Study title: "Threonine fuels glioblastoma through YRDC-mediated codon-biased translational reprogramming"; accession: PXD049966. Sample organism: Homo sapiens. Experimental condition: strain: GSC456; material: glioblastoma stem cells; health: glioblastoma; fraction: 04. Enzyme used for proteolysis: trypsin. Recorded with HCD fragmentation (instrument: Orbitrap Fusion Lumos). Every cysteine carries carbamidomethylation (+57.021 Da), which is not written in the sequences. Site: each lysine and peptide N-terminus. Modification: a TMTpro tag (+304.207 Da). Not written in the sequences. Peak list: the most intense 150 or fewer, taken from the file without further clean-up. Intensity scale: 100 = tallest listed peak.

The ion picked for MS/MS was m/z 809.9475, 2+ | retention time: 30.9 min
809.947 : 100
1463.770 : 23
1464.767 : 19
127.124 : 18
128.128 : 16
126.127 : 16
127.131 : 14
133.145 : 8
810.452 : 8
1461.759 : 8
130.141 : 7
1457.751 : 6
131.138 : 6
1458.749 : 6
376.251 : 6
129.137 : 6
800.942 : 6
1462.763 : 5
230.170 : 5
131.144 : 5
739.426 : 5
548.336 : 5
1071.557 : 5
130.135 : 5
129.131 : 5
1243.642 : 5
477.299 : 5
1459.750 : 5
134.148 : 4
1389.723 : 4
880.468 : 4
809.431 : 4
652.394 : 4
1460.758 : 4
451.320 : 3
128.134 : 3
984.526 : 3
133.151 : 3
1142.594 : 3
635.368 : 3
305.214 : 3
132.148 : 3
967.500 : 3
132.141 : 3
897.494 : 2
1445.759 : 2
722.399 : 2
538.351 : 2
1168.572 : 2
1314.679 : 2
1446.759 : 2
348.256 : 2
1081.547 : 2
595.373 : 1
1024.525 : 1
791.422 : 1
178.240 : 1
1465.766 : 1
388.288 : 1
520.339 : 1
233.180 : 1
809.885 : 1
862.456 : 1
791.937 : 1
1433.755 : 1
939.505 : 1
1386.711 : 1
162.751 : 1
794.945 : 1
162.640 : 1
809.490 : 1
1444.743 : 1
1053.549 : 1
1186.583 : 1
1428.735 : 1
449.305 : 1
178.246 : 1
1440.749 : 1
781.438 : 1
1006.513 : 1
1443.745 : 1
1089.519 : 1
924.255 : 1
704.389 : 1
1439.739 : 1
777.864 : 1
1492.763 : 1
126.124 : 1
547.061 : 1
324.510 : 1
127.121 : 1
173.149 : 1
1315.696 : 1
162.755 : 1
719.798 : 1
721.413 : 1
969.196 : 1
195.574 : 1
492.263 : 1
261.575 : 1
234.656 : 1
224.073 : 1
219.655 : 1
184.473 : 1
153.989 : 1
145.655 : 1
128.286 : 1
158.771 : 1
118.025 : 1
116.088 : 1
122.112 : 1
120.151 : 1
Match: ATASSSASGGSK
Assignment confidence: 0.99
PTMs: only the fixed ones
Molecular formula: C54[13C]14H117N15[15N]4O25
Share of listed intensity explained: 72%
Backbone bonds with an ion: 10 of 11
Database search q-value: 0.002
Protein: ATP-dependent RNA helicase SUPV3L1, mitochondrial (SUPV3L1, Q8IYB8)
Observed mass: 1617.880 Da
Termini: one end was not made by the enzyme
Order taken from the database: S6-A7
Peak annotations: 809.947 (prec^2), 127.124 (reporter), 128.128 (reporter), 126.127 (reporter), 127.131 (reporter), 133.145 (reporter), 810.452 (prec^2 13C), 130.141 (reporter), 131.138 (reporter), 376.251 (b1), 129.137 (reporter), 800.942 (prec-H2O^2), 131.144 (reporter), 739.426 (y5), 548.336 (b3), 1071.557 (y9), 130.135 (reporter), 129.131 (reporter), 1243.642 (y11), 477.299 (b2), 134.148 (reporter), 880.468 (b7), 652.394 (y4), 451.320 (y1), 128.134 (reporter), 984.526 (y8), 133.151 (reporter), 1142.594 (y10), 635.368 (b4), 305.214 (whole tag), 132.148 (reporter), 967.500 (b8), 132.141 (reporter), 897.494 (y7), 722.399 (b5), 538.351 (y2), 1168.572 (b11), 348.256 (a1), 1081.547 (b10), 595.373 (y3), 1024.525 (b9), 791.422 (b6-H2O), 520.339 (a3), 862.456 (b7-H2O), 939.505 (a8), 1053.549 (y9-H2O), 449.305 (a2), 1006.513 (b9-H2O), 704.389 (b5-H2O), 126.124 (reporter), 127.121 (reporter), 721.413 (y5-H2O)